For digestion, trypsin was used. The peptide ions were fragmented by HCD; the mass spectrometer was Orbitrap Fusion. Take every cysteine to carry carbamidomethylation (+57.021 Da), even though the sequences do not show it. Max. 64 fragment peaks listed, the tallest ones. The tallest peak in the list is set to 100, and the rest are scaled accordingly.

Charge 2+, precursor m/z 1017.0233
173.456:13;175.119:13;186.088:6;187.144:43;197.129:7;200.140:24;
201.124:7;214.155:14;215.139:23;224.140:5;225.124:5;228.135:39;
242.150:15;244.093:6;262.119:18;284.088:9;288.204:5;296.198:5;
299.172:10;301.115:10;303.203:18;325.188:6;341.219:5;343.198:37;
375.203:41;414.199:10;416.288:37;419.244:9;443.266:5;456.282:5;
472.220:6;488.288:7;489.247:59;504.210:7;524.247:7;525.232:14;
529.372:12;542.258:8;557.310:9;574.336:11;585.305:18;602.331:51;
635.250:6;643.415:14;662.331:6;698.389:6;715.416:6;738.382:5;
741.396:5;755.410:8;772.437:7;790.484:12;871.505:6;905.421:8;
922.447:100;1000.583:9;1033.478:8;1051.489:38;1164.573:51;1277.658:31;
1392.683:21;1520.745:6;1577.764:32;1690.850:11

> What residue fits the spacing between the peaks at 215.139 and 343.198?
They sit 128.059 apart, and that matches glutamine (Q) (residue mass 128.059).

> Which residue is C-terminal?
Arginine, written R.

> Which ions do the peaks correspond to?
175.119: y1 +R
288.204: y2 +I
419.244: y3 +M
662.331: y5 +NE
922.447: y7 +PY
1051.489: y8 +E
1164.573: y9 +I
1277.658: y10 +I
1392.683: y11 +D
1520.745: y12 +Q
1577.764: y13 +G
1690.850: y14 +L
215.139: b2 +TI
343.198: b3 +Q
456.282: b4 +L
905.421: y7-NH3
1033.478: y8-H2O
197.129: b2-H2O
325.188: b3-H2O
738.382: b7-H2O
187.144: a2
186.088: int. GQ
214.155: int. IQ-CO
242.150: int. IQ
244.093: int. QD
299.172: int. QLG
301.115: int. GQD
414.199: int. LGQD
504.210: int. EPYN
635.250: int. PYNEM

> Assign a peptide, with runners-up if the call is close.
TIQLGQDIIEPYNEMIR
Chance of being right: 99%

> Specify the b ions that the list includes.
b2, b3 and b4.

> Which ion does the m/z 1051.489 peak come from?
mz=1051.489; ion=y8; description=the last 8 residues (EPYNEMIR), charge 1+

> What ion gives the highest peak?
m/z 922.447 is due to y7, that is, the last 7 residues (PYNEMIR), charge 1+.

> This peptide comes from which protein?
Autotransporter domain-containing protein (HMPREF0397_1624, D5REI9), residues 1870 to 1886.